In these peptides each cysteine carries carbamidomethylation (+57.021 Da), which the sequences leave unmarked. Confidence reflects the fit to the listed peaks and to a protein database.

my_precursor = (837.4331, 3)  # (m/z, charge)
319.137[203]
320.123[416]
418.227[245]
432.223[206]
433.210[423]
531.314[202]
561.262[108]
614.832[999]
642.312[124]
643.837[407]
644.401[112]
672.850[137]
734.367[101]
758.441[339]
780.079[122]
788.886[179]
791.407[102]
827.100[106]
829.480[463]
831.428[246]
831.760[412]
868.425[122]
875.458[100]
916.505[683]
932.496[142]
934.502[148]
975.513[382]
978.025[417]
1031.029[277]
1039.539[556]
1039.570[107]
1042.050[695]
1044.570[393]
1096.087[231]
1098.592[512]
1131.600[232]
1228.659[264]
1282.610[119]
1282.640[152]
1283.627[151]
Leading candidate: unidentified

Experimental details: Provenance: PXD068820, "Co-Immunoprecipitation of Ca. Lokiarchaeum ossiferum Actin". Sample: Candidatus Lokiarchaeum ossiferum. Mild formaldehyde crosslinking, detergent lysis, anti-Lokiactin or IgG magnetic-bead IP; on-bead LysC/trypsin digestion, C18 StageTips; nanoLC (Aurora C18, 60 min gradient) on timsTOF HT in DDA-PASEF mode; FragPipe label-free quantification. The sample: material: formaldehyde-crosslinked cell lysate; treatment: anti-Lokiactin antibody pull-down; extract: immunoprecipitation, on-bead digest. Proteolytic enzyme: trypsin. Instrument = timsTOF HT.